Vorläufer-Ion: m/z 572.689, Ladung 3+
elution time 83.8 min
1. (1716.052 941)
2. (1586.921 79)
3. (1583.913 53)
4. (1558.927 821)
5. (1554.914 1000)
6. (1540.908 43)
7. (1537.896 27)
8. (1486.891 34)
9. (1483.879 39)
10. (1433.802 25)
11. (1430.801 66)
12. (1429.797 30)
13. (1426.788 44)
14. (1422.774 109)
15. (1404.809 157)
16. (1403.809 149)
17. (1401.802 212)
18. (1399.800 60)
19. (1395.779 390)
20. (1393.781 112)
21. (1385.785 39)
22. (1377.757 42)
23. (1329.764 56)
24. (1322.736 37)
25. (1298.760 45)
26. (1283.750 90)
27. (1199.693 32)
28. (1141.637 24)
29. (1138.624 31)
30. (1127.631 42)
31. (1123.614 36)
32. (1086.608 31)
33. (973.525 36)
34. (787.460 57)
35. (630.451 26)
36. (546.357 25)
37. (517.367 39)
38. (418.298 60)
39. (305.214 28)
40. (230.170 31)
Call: [TMTpro]-LVLLGESAVGK[TMTpro], carrying a sodium ion in place of a proton (+21.982 Da) at an undetermined site
Confidence in the match: low, 40%
Measured neutral mass: 1715.045 Da
Ion assignments:
1. (1716.052 941) = precursor
2. (1586.921 79) = unassigned
3. (1583.913 53) = unassigned
4. (1558.927 821) = unassigned
5. (1554.914 1000) = unassigned
6. (1540.908 43) = unassigned
7. (1537.896 27) = unassigned
8. (1486.891 34) = unassigned
9. (1483.879 39) = unassigned
10. (1433.802 25) = unassigned
11. (1430.801 66) = unassigned
12. (1429.797 30) = unassigned
13. (1426.788 44) = unassigned
14. (1422.774 109) = unassigned
15. (1404.809 157) = unassigned
16. (1403.809 149) = unassigned
17. (1401.802 212) = unassigned
18. (1399.800 60) = unassigned
19. (1395.779 390) = unassigned
20. (1393.781 112) = unassigned
21. (1385.785 39) = unassigned
22. (1377.757 42) = unassigned
23. (1329.764 56) = unassigned
24. (1322.736 37) = unassigned
25. (1298.760 45) = y10
26. (1283.750 90) = unassigned
27. (1199.693 32) = y9
28. (1141.637 24) = unassigned
29. (1138.624 31) = unassigned
30. (1127.631 42) = unassigned
31. (1123.614 36) = unassigned
32. (1086.608 31) = y8
33. (973.525 36) = y7
34. (787.460 57) = unassigned
35. (630.451 26) = b3
36. (546.357 25) = unassigned
37. (517.367 39) = b2
38. (418.298 60) = b1
39. (305.214 28) = whole tag
40. (230.170 31) = unassigned

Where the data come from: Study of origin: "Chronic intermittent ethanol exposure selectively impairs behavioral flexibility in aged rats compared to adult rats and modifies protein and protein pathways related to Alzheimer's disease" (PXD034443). Sample from Rattus norvegicus. The enzyme used for digestion was trypsin. Spectra were acquired on Q Exactive HF.